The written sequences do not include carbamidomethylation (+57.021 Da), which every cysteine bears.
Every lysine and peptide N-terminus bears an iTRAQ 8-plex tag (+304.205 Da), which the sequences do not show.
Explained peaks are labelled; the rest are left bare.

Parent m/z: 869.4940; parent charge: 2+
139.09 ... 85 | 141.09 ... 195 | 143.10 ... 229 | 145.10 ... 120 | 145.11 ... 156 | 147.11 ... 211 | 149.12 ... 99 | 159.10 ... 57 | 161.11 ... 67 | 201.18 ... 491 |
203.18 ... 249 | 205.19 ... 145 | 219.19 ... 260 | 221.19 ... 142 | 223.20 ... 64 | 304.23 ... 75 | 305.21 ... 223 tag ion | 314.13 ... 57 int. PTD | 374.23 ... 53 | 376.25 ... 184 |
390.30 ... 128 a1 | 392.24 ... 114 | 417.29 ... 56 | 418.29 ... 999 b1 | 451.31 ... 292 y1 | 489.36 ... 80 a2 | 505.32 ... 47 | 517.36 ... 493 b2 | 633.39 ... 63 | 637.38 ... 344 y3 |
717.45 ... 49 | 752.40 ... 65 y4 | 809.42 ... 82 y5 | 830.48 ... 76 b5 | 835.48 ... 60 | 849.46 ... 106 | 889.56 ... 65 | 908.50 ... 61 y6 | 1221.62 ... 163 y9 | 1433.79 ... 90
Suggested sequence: LVPTDVGN[Deamidated]GEK 99%
Mods: deamidation on N8 | Mass error: -2.0 ppm | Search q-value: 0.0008 | Species: Microcystis aeruginosa | Measured neutral mass: 1736.973 Da | Stretches of unproven order: P3-D5, G9-E10

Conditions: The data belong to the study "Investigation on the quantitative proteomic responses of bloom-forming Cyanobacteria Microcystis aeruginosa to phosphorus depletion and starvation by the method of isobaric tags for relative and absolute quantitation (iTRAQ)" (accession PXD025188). Sample organism: Microcystis aeruginosa. Sample details: strain: FACHB-905; material: cells; medium: BG-11 with varied phosphorus; time: 7 days; mixed conditions: phosphorus 5.4 mg/L (2 replicates), 0.054 mg/L (3 replicates), 0 mg/L (3 replicates); fraction: SCX fraction 5. Digest: trypsin. Precursors were fragmented using HCD; instrument: Q Exactive HF.